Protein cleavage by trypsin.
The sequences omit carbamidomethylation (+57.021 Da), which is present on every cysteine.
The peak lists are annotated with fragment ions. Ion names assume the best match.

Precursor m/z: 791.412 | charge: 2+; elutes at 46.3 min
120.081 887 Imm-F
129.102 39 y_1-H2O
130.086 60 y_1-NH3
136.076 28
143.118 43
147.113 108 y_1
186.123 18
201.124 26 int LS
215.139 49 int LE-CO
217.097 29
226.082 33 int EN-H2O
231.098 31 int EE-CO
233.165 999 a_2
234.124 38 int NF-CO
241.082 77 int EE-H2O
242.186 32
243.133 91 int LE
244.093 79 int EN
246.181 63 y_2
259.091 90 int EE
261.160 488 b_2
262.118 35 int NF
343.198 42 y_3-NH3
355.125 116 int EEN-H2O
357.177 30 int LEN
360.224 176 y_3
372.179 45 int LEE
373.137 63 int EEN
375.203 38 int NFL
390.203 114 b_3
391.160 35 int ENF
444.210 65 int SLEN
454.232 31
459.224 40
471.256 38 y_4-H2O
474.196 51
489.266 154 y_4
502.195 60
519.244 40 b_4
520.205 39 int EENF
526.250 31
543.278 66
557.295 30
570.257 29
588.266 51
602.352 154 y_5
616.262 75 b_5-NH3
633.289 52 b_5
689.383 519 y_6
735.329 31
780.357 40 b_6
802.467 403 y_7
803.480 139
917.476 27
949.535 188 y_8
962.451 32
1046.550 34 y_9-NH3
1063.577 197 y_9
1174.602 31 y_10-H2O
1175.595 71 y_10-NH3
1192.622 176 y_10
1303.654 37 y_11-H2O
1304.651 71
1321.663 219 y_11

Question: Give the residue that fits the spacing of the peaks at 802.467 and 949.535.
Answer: With a residue mass of 147.068, phenylalanine (F) matches the gap of 147.068.

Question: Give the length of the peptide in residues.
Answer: Residue count: 13.

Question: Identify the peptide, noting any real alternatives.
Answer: FLEENFLSLENVK (confidence 0.99)

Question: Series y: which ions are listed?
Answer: y1, y2, y3, y4, y5, y6, y7, y8, y9, y10 and y11.